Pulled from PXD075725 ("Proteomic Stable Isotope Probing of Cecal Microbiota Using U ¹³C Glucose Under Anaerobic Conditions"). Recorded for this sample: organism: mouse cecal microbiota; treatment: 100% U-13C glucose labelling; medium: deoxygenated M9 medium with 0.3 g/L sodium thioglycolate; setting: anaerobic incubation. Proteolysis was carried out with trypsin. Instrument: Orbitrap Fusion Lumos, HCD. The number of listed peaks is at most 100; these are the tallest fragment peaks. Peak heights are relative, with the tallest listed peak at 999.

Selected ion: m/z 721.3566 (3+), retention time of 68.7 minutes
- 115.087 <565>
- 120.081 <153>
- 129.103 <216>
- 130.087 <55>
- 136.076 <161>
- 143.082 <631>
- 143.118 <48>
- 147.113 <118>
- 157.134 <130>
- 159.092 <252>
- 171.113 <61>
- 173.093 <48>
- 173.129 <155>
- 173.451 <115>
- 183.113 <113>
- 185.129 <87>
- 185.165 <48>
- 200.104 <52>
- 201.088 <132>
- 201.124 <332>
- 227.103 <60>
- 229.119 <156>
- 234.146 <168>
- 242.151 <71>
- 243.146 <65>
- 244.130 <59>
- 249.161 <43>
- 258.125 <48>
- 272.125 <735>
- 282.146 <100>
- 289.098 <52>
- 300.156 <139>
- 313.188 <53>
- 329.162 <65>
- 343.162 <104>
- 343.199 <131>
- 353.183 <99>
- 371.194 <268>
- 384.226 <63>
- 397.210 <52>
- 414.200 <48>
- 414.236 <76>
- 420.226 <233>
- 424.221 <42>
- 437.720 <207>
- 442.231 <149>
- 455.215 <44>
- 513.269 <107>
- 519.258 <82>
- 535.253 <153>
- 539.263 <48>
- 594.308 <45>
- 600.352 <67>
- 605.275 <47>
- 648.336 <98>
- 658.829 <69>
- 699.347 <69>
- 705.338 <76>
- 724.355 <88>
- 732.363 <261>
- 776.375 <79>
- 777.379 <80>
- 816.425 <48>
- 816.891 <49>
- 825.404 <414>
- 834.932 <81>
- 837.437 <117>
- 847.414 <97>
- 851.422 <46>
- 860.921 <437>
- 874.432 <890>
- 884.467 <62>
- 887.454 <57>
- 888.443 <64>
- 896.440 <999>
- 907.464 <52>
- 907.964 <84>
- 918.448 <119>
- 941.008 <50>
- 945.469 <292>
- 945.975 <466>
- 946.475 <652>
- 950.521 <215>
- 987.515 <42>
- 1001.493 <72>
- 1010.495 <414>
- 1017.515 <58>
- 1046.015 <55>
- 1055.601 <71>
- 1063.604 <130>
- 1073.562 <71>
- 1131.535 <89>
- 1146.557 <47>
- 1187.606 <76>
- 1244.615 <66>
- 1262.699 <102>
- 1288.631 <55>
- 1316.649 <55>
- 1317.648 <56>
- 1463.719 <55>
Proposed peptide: AAEVAAWFENKAPEIDWSK
Reliability: secure, 99%
Modified residues: none
Calculated mass: 2161.0480 Da
Bond coverage: 18 of 18
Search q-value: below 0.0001
Annotation:
| m/z | ion |
|---|---|
| 896.440 | y15 2+ |
| 874.432 | y7 |
| 272.125 | b3 |
| 946.475 | y16 2+ iso1 |
| 143.082 | b2 |
| 115.087 | a2 |
| 945.975 | y16 2+ |
| 860.921 | y14 2+ |
| 1010.495 | y17 2+ |
| 825.404 | y13 2+ |
| 201.124 | int(EV-CO) |
| 945.469 | y8 |
| 371.194 | b4 |
| 732.363 | y12 2+ |
| 159.092 | immonium W |
| 420.226 | y3 |
| 129.103 | y1-H2O |
| 437.720 | y7 2+ |
| 234.146 | y2 |
| 229.119 | int(EV) |
| 120.081 | immonium F |
| 535.253 | y4 |
| 442.231 | b5 |
| 300.156 | int(AEV) |
| 201.088 | int(AE) |
| 343.199 | a4 |
| 147.113 | y1 |
| 513.269 | b6 |
| 282.146 | int(AEV-H2O) |
| 353.183 | b4-H2O |
| 648.336 | y5 |
| 519.258 | int(FENK) |
| 777.379 | y6 |
| 414.236 | a5 |
| 1187.606 | y10 |
| 1001.493 | y17-H2O 2+ |
| 1073.562 | y9 |
| 242.151 | int(VAA) |
| 699.347 | b7 |
| 658.829 | y11 2+ |
| 329.162 | int(AAW) |
| 243.146 | int(NK) |
| 171.113 | int(VA) |
| 227.103 | int(PE) |
| 244.130 | a3 |
| 1317.648 | y11 iso1 |
| 1288.631 | b12 |
| 130.087 | y1-NH3 |
| 1046.015 | y18 2+ |
| 1316.649 | y11 |
| 1463.719 | y12 |
| 816.891 | y13-NH3 2+ |
| 258.125 | int(AW) |
| 173.093 | int(AE-CO) |
| 143.118 | int(VA-CO) |
| 594.308 | y10 2+ |
| 455.215 | int(PEID) |
| 424.221 | b5-H2O |